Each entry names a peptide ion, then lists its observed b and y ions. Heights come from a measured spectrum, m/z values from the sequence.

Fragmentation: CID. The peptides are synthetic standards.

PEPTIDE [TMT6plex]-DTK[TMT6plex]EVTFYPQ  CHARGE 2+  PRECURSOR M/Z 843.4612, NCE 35
(244.129, 5) y2
(345.197, 3) b1
(407.193, 4) y3
(516.310, 5) b5^2
(566.834, 14) b6^2
(640.369, 45) b7^2
(721.900, 100) b8^2
(770.427, 13) b9^2
(803.503, 1) b3
(932.545, 3) b4
(1031.614, 6) b5
(1132.661, 5) b6
(1279.730, 11) b7
(1341.725, 3) y9
(1442.793, 33) b8

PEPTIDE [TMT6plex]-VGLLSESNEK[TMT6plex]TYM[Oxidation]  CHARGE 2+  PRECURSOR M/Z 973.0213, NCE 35
(499.344, 20) b3
(612.428, 20) b4
(699.460, 10) b5
(723.853, 10) y10^2
(758.443, 30) b10^2
(787.422, 10) y4
(808.967, 50) b11^2
(828.503, 20) b6
(890.498, 100) b12^2
(1117.540, 10) y7
(1158.620, 20) b9
(1333.614, 10) y9

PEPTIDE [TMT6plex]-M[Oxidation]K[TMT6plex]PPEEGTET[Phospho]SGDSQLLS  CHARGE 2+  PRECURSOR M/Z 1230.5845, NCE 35
(377.206, 1) b1
(547.309, 1) y5
(734.464, 74) b2
(737.387, 8) b9^2
(806.389, 9) y8
(827.894, 2) b10^2
(899.920, 19) b12^2
(957.434, 94) b13^2
(987.403, 2) y9
(1000.950, 9) b14^2
(1042.485, 8) y17^2
(1057.612, 23) b5
(1064.979, 36) b15^2
(1116.446, 3) y10
(1121.521, 85) b16^2
(1178.063, 100) b17^2
(1186.654, 60) b6
(1243.676, 3) b7
(1274.515, 9) y12
(1344.723, 7) b8
(1473.766, 21) b9
(1629.653, 23) y15
(1726.705, 35) y16
(1913.860, 5) b13

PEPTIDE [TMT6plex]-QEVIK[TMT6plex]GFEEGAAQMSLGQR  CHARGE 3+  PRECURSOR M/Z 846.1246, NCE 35
(358.229, 3) b1
(360.199, 2) y3
(473.283, 4) y4
(481.248, 1) y9^2
(487.271, 8) b2
(528.845, 6) b5^2
(557.355, 6) b6^2
(560.315, 4) y5
(574.280, 1) y11^2
(586.340, 6) b3
(630.889, 17) b7^2
(691.356, 7) y6
(695.411, 16) b8^2
(699.424, 9) b4
(712.335, 4) y13^2
(740.846, 4) y14^2
(759.932, 18) b9^2
(788.443, 16) b10^2
(819.414, 20) y7
(823.961, 100) b11^2
(859.480, 7) b12^2
(890.451, 6) y8
(919.475, 10) y15^2
(923.509, 13) b13^2
(961.488, 6) y9
(976.017, 6) y16^2
(989.029, 5) b14^2
(1018.510, 14) y10
(1025.551, 15) y17^2
(1032.545, 6) b15^2
(1056.682, 3) b5
(1089.088, 2) b16^2
(1090.073, 16) y18^2
(1113.703, 2) b6
(1117.598, 4) b17^2
(1147.552, 8) y11
(1181.627, 14) b18^2
(1260.772, 1) b7
(1276.595, 3) y12
(1423.663, 2) y13
(1480.685, 4) y14

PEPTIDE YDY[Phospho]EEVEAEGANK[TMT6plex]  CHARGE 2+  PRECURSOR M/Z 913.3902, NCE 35
(376.276, 19) y1
(474.253, 2) y7^2
(490.319, 30) y2
(522.127, 11) b3
(561.356, 13) y3
(588.309, 1) y9^2
(618.377, 100) y4
(651.170, 11) b4
(652.830, 3) y10^2
(747.420, 54) y5
(774.345, 3) y11^2
(780.212, 23) b5
(818.457, 70) y6
(831.859, 7) y12^2
(879.281, 43) b6
(947.500, 80) y7
(1008.323, 31) b7
(1046.568, 23) y8
(1079.360, 29) b8
(1175.611, 9) y9
(1208.403, 38) b9
(1265.425, 7) b10
(1304.653, 4) y10
(1336.462, 17) b11
(1450.505, 7) b12

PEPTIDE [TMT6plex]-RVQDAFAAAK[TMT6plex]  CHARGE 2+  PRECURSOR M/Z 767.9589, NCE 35
(376.276, 13) y1
(386.271, 5) b1
(447.313, 9) y2
(473.769, 1) b6^2
(485.340, 1) b2
(518.350, 7) y3
(544.806, 2) b8^2
(580.325, 2) b9^2
(589.387, 9) y4
(613.398, 5) b3
(728.425, 100) b4
(736.456, 12) y5
(799.462, 3) b5
(807.493, 89) y6
(922.520, 5) y7
(946.531, 4) b6
(1017.568, 4) b7
(1050.578, 3) y8
(1088.605, 6) b8
(1149.646, 8) y9
(1159.642, 9) b9

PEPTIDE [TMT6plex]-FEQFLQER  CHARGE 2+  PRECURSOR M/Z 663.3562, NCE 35
(304.162, 6) y2
(377.239, 53) b1
(432.220, 10) y3
(475.241, 2) y7^2
(506.281, 71) b2
(545.304, 18) y4
(634.340, 60) b3
(692.373, 23) y5
(781.408, 100) b4
(820.431, 72) y6
(894.492, 87) b5
(949.474, 71) y7
(1022.551, 61) b6
(1151.593, 83) b7

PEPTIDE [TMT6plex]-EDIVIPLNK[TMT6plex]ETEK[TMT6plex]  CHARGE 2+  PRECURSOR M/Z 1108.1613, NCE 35
(359.213, 2) b1
(376.276, 4) y1
(474.240, 32) b2
(505.318, 2) y2
(587.324, 27) b3
(606.366, 5) y3
(686.392, 50) b4
(708.927, 20) y8^2
(735.409, 4) y4
(765.469, 6) y9^2
(799.476, 49) b5
(805.482, 2) b10^2
(815.003, 1) y10^2
(856.006, 1) b11^2
(871.545, 18) y11^2
(896.529, 2) b6
(920.527, 9) b12^2
(929.059, 9) y12^2
(1009.613, 4) b7
(1092.667, 3) y5
(1206.709, 7) y6
(1319.793, 3) y7
(1416.846, 100) y8
(1480.914, 2) b9
(1529.930, 17) y9
(1609.957, 3) b10
(1628.999, 8) y10
(1742.083, 11) y11
(1840.047, 4) b12
(1857.110, 2) y12

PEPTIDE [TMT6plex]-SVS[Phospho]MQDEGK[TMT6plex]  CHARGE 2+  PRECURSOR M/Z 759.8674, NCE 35
(317.202, 18) b1
(339.187, 2) y4^2
(376.276, 66) y1
(403.216, 3) y5^2
(416.271, 24) b2
(433.297, 48) y2
(468.737, 3) y6^2
(552.236, 9) y7^2
(562.340, 100) y3
(583.269, 7) b3
(601.770, 14) y8^2
(677.367, 39) y4
(714.310, 97) b4
(805.425, 20) y5
(842.368, 20) b5
(936.466, 74) y6
(957.395, 47) b6
(1086.438, 22) b7
(1103.464, 19) y7
(1143.459, 19) b8
(1202.533, 3) y8

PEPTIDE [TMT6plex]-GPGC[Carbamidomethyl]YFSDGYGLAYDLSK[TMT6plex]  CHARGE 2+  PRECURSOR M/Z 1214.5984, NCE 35
(376.276, 5) y1
(441.266, 1) b3
(463.308, 7) y2
(576.392, 34) y3
(601.297, 4) b4
(691.419, 8) y4
(764.360, 8) b5
(854.482, 10) y5
(911.428, 12) b6
(925.519, 11) y6
(998.460, 5) b7
(1038.603, 3) y7
(1071.506, 5) y17^2
(1095.625, 17) y8
(1113.487, 100) b8
(1170.509, 7) b9
(1258.688, 4) y9
(1315.710, 78) y10
(1333.572, 10) b10
(1390.594, 4) b11
(1430.736, 5) y11
(1503.678, 8) b12
(1517.769, 8) y12
(1574.715, 7) b13
(1664.837, 7) y13
(1737.778, 3) b14
(1827.900, 2) y14
(1852.805, 23) b15
(1965.889, 3) b16

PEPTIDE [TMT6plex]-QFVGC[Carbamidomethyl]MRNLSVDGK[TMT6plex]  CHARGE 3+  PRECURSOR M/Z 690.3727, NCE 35
(358.229, 8) b1
(367.716, 2) y5^2
(376.276, 15) y1
(424.258, 1) y6^2
(433.297, 54) y2
(481.279, 3) y7^2
(505.297, 11) b2
(548.324, 12) y3
(554.783, 8) b7^2
(559.330, 5) y8^2
(604.366, 10) b3
(611.805, 10) b8^2
(624.850, 11) y9^2
(647.393, 24) y4
(661.387, 8) b4
(668.347, 21) b9^2
(704.866, 4) y10^2
(711.863, 7) b10^2
(733.376, 14) y11^2
(734.425, 21) y5
(761.397, 5) b11^2
(782.910, 13) y12^2
(818.910, 100) b12^2
(821.418, 9) b5
(847.509, 13) y6
(856.445, 31) y13^2
(952.458, 4) b6
(961.552, 6) y7
(1108.559, 1) b7
(1222.602, 11) b8

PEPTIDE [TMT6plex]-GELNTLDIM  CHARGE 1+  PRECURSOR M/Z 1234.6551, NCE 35
(416.234, 4) b2
(529.318, 4) b3
(643.361, 9) b4
(744.409, 11) b5
(857.493, 15) b6
(972.520, 100) b7
(1085.604, 45) b8

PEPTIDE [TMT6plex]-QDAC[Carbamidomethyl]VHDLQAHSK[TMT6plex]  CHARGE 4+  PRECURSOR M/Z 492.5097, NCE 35
(232.158, 6) y2^2
(300.687, 15) y3^2
(336.206, 5) y4^2
(358.229, 3) b1
(376.276, 16) y1
(388.882, 40) y8^3
(400.235, 2) y5^2
(421.905, 16) y9^3
(456.777, 36) y6^2
(463.308, 91) y2
(470.729, 27) b6^2
(473.256, 100) b2
(475.249, 15) y10^3
(498.928, 2) y11^3
(514.290, 36) y7^2
(528.242, 23) b7^2
(537.270, 15) y12^3
(544.293, 20) b3
(582.820, 77) y8^2
(584.785, 18) b8^2
(600.367, 12) y3
(632.354, 31) y9^2
(648.814, 29) b9^2
(671.404, 5) y4
(684.332, 71) b10^2
(704.323, 29) b4
(712.369, 7) y10^2
(752.862, 1) b11^2
(799.462, 2) y5
(803.392, 24) b5
(805.401, 3) y12^2
(912.546, 1) y6